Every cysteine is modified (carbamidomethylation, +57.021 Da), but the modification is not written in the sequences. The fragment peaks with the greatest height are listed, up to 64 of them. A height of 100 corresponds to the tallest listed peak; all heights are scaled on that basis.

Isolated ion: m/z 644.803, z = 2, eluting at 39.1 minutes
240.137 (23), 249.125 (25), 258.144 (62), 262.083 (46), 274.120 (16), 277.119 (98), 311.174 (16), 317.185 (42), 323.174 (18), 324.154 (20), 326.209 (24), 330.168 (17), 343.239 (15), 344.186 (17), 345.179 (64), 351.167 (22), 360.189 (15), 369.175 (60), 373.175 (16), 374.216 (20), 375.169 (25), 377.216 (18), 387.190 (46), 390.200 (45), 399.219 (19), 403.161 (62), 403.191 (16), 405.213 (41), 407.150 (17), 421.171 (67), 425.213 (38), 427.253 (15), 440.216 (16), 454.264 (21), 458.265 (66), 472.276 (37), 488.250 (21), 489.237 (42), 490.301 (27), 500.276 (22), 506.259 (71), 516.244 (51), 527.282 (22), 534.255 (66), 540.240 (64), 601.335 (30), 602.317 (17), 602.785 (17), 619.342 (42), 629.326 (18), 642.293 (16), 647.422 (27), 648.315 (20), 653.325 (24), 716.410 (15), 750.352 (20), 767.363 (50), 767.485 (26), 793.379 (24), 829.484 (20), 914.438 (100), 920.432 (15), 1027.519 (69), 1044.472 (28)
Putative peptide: NM[+15.9949]LFNIDYSR - very strong
Modified residues: oxidation on M2 | Calculated monoisotopic mass: 1287.5918 Da | Intensity explained: 19% | Backbone bonds with an ion: 6 of 9 | Stretches of unproven order: N1-M2, Y8-R10
Ions assigned: [(262.083, "b2+"), (375.169, "b3+"), (425.213, "y3+"), (540.240, "y4+"), (653.325, "y5+"), (767.363, "y6+"), (914.438, "y7+"), (1027.519, "y8+")]

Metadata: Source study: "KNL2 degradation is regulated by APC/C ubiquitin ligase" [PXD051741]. Taxonomy: Arabidopsis thaliana. Conditions of this sample: extract: IgG bead affinity purification, in-gel tryptic digest. Proteolysis was carried out with trypsin. The data come from maXis.